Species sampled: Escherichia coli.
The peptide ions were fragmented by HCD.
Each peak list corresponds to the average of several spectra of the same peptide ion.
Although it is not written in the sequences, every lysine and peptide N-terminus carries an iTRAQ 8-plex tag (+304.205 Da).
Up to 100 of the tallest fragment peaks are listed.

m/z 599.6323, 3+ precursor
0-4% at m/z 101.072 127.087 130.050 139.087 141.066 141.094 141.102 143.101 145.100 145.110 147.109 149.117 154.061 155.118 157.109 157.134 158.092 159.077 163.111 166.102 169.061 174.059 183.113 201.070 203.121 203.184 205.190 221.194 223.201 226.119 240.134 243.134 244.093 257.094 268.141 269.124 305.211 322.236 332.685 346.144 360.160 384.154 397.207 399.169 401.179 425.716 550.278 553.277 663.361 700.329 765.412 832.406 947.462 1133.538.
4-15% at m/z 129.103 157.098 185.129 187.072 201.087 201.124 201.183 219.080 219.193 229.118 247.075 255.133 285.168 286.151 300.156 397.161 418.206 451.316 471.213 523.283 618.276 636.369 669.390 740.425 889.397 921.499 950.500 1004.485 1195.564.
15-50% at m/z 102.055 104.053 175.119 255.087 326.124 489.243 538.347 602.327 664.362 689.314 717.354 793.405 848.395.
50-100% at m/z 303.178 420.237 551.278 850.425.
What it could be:
#1 DMLEGVMDIADQR | high, 99%
PTMs: only the fixed ones | Share of listed intensity explained: 70% | Bonds covered: 12 of 12 | From protein: Magnesium and cobalt efflux protein CorC (corC, P0AE78) | Stretches of unproven order: none
Interpreted peaks: 175.12 y1, 303.18 y2, 418.21 y3, 489.24 y4, 602.33 y5, 717.35 y6, 848.40 y7, 947.46 y8, 1004.49 y9, 1133.54 y10, 420.24 b1, 551.28 b2, 664.36 b3, 793.41 b4, 850.43 b5, 1195.56 b8, 157.11 y1-H2O, 158.09 y1-NH3, 285.17 y2-H2O, 286.15 y2-NH3, 401.18 y3-NH3, 700.33 y6-NH3, 523.28 a2, 636.37 a3, 765.41 a4, 129.10 internal GV-CO, 157.10 internal GV, 157.13 internal IA-CO, 159.08 internal EG-CO, 169.06 internal EG-H2O, 185.13 internal IA, 187.07 internal EG, 201.12 internal DI-CO, 219.08 internal MD-CO, 229.12 internal DI, 243.13 internal LE, 244.09 internal DQ, 247.08 internal MD, 300.16 internal LEG, 346.14 internal VMD, 360.16 internal MDI, 101.07 immonium Q, 102.06 immonium E, 104.05 immonium M, 305.21 tag ion